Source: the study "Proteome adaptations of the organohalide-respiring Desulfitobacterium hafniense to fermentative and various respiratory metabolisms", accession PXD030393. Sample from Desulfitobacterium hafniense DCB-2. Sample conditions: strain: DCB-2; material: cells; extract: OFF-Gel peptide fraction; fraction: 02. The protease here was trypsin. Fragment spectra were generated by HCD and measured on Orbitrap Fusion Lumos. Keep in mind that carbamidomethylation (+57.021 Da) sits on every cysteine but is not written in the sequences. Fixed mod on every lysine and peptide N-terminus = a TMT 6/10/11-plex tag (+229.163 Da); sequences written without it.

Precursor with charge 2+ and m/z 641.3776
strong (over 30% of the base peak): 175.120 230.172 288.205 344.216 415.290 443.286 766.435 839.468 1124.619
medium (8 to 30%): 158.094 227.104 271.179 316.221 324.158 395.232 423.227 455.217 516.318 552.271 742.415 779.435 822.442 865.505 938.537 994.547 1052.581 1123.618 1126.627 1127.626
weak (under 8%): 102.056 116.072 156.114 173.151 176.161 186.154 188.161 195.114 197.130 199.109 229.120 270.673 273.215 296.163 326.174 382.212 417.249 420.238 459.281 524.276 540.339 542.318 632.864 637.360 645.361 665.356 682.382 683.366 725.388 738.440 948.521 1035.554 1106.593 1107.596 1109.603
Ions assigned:
| m/z | ion |
|---|---|
| 175.120 | y1 +R |
| 288.205 | y2 +L |
| 417.249 | y3 +E |
| 516.318 | y4 +V |
| 645.361 | y5 +E |
| 742.415 | y6 +P |
| 839.468 | y7 +P |
| 420.238 | y7^2+ |
| 938.537 | y8 +V |
| 344.216 | b1 +N |
| 443.286 | b2 +V |
| 540.339 | b3 +P |
| 766.435 | b5 +PE |
| 865.505 | b6 +V |
| 994.547 | b7 +E |
| 158.094 | y1-NH3 |
| 271.179 | y2-NH3 |
| 725.388 | y6-NH3 |
| 822.442 | y7-NH3 |
| 316.221 | a1 |
| 415.290 | a2 |
| 738.440 | a5 |
| 632.864 | precursor-NH3^2+ |
| 195.114 | PP internal |
| 197.130 | VP internal |
| 199.109 | PE-CO internal |
| 227.104 | PE internal |
| 229.120 | EV internal |
| 324.158 | PPE internal |
| 326.174 | PEV internal |
| 423.227 | VPPE internal |
| 455.217 | PEVE internal |
| 552.271 | PPEVE internal |
| 665.356 | PPEVEL internal |
| 102.056 | E immonium |
| 230.172 | cleaved tag |
Putative peptide: NVPPEVELR
Posterior probability: 99%
Mods: only the fixed ones | Formula: C54[13C]4H97N14[15N]O17 | Cleavages seen: 8 of 8 | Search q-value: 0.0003 | Source protein: Redox-sensing transcriptional repressor Rex (rex, B8FVF9) | Peptide ends: one end was not made by the enzyme